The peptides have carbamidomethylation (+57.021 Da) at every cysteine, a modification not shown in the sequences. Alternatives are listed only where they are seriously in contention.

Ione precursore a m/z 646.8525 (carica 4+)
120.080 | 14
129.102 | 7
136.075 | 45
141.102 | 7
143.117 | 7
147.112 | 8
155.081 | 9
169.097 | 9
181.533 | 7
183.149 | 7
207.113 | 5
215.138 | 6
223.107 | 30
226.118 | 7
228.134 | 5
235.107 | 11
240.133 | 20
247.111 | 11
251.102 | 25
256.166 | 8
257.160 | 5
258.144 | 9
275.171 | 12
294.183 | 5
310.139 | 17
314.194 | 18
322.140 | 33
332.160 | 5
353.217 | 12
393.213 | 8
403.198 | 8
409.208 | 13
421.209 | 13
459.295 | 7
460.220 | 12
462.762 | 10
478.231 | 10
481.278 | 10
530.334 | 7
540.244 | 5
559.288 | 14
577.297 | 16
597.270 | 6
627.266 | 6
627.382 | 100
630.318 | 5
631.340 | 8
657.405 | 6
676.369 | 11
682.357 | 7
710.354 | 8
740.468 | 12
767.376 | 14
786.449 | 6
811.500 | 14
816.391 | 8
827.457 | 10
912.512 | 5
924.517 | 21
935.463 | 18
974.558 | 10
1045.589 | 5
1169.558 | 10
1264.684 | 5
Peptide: SYAVVGVPPDVMGIGPAYAIPAALQK
Reliability: 0.98
Modified residues: none
Theoretical neutral mass: 2583.3771 Da
Mass error: +1.5 ppm
Intensity explained: 72%
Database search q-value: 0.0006
Stretches of unproven order: S1-Y2, V5-G6, P8-P16, A23-L24
Ion assignments: y1-H2O = 129.10 | Imm-Y = 136.08 | int PA-CO = 141.10 | y1 = 147.11 | int GP = 155.08 | int PA = 169.10 | int YA-CO = 207.11 | a2 = 223.11 | int GPA = 226.12 | int GIG = 228.13 | int YA = 235.11 | int PAA = 240.13 | b2 = 251.10 | int VVG = 256.17 | y5-NH3 2+ = 257.16 | y2-NH3 = 258.14 | y2 = 275.17 | int VPP = 294.18 | int PPD = 310.14 | y6 2+ = 314.19 | b3 = 322.14 | int PAY = 332.16 | int VGVP = 353.22 | a4 = 393.21 | b4-H2O = 403.20 | int VPPD = 409.21 | b4 = 421.21 | y4 = 459.30 | int PAALQ = 481.28 | y5 = 530.33 | int PPDVM = 540.24 | b6-H2O = 559.29 | b6 = 577.30 | int PPDVMG = 597.27 | y6 = 627.38 | b7 = 676.37 | y7 = 740.47 | y8 = 811.50 | y9 = 974.56 | y10 = 1045.59

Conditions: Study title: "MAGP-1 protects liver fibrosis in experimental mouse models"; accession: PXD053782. organism=Mus musculus. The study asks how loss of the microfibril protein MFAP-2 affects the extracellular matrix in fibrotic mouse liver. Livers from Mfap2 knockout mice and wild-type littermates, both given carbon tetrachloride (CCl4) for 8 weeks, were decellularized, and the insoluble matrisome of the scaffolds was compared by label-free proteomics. Conditions of this sample: material: liver extracellular matrix scaffold; genotype: wild type (Mfap2+/+ littermate); treatment: carbon tetrachloride (CCl4) injection; time: 8 weeks of CCl4; extract: decellularized insoluble matrix, in-solution digest. The digestion used trypsin. How were the spectra acquired? On LTQ Orbitrap Elite, using HCD.